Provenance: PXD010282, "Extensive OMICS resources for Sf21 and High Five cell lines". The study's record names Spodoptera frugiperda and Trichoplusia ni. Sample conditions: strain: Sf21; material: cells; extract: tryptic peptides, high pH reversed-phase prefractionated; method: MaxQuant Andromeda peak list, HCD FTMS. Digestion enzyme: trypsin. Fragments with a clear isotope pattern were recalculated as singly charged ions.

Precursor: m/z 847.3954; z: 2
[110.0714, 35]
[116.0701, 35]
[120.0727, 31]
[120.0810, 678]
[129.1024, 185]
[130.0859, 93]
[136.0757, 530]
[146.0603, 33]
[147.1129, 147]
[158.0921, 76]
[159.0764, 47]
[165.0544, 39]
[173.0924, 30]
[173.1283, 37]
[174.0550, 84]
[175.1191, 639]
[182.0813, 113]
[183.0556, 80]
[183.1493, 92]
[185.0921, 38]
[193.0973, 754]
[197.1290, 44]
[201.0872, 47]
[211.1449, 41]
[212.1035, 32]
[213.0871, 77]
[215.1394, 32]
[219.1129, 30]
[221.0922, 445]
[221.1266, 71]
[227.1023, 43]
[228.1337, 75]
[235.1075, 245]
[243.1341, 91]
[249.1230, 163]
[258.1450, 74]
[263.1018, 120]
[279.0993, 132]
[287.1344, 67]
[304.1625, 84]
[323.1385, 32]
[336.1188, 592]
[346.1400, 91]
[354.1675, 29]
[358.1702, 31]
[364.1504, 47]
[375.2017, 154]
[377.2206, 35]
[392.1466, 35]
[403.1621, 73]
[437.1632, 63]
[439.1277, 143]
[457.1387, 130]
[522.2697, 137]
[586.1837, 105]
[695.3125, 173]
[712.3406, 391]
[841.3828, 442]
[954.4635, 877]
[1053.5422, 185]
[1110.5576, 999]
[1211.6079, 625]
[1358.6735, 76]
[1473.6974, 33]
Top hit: GYDFTGVLEW[+3.9949]FAER [90%]
Molecular formula: C79H108N18O24
Matched intensity: 82%
Explained peaks:
[110.0714, 35] (?)
[116.0701, 35] (?)
[120.0727, 31] (?)
[120.0810, 678] (F immonium)
[129.1024, 185] (?)
[130.0859, 93] (?)
[136.0757, 530] (Y immonium)
[146.0603, 33] (?)
[147.1129, 147] (?)
[158.0921, 76] (y1-17)
[159.0764, 47] (int(TG))
[165.0544, 39] (?)
[173.0924, 30] (int(AE-28))
[173.1283, 37] (?)
[174.0550, 84] (?)
[175.1191, 639] (y1)
[182.0813, 113] (?)
[183.0556, 80] (?)
[183.1493, 92] (?)
[185.0921, 38] (?)
[193.0973, 754] (a2)
[197.1290, 44] (?)
[201.0872, 47] (int(AE))
[211.1449, 41] (?)
[212.1035, 32] (?)
[213.0871, 77] (?)
[215.1394, 32] (int(LE-28))
[219.1129, 30] (int(FA))
[221.0922, 445] (b2)
[221.1266, 71] (int(FT-28))
[227.1023, 43] (?)
[228.1337, 75] (?)
[235.1075, 245] (int(DF-28))
[243.1341, 91] (int(LE))
[249.1230, 163] (int(FT))
[258.1450, 74] (int(TGV))
[263.1018, 120] (int(DF))
[279.0993, 132] (int(YD))
[287.1344, 67] (y2-17)
[304.1625, 84] (y2)
[323.1385, 32] (?)
[336.1188, 592] (b3)
[346.1400, 91] (int(DFT-18))
[354.1675, 29] (?)
[358.1702, 31] (y3-17)
[364.1504, 47] (int(DFT))
[375.2017, 154] (y3)
[377.2206, 35] (?)
[392.1466, 35] (?)
[403.1621, 73] (?)
[437.1632, 63] (?)
[439.1277, 143] (?)
[457.1387, 130] (?)
[522.2697, 137] (y4)
[586.1837, 105] (?)
[695.3125, 173] (y5-17)
[712.3406, 391] (y5)
[841.3828, 442] (y6)
[954.4635, 877] (y7)
[1053.5422, 185] (y8)
[1110.5576, 999] (y9)
[1211.6079, 625] (y10)
[1358.6735, 76] (y11)
[1473.6974, 33] (y12)